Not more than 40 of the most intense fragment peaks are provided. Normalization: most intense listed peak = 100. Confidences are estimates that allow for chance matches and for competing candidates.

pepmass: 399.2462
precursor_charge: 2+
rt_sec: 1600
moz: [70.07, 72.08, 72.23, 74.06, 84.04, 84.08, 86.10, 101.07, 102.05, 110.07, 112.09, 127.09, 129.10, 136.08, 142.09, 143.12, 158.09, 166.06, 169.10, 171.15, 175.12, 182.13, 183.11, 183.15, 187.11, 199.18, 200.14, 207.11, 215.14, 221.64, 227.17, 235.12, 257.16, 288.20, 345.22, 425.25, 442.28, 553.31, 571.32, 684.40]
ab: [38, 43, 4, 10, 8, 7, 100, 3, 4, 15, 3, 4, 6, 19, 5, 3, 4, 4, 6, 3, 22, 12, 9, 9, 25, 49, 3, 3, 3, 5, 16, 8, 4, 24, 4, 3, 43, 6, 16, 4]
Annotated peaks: 86.10 (Imm-L/I), 199.18 (a2), 72.08 (Imm-V), 442.28 (y4), 70.07 (Imm-P), 175.12 (y1), 571.32 (y5), 227.17 (b2), 84.04 (Imm-E-H2O), 553.31 (y5-H2O), 169.10 (internal PA), 221.64 (y4++), 345.22 (y3), 684.40 (y6), 257.16 (y2-NH3), 158.09 (y1-NH3), 102.05 (Imm-E), 112.09 (Imm-R-NH3), 425.25 (y4-NH3)
Match: LLEPAVR (0.99)
Modified residues: none
Chemical formula: C36H64N10O10
Calculated mass: 796.4807 Da
Precursor mass error: -3.6 ppm
Bond coverage: 5 of 6
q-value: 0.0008
Measured neutral mass: 796.478 Da

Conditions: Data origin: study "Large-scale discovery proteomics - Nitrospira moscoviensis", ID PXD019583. The sample was obtained from Nitrospira moscoviensis. The sample: run type: fraction series; strain: M-1; genome: NZ_CP011801.1; material: cells; medium: NOB mineral salts medium with nitrite; setting: membrane bioreactor, steady state; extract: soluble protein fraction, high pH reversed-phase fractionated; fraction: high pH fraction 3. Enzymatic digestion was performed using trypsin. Measured on Q Exactive.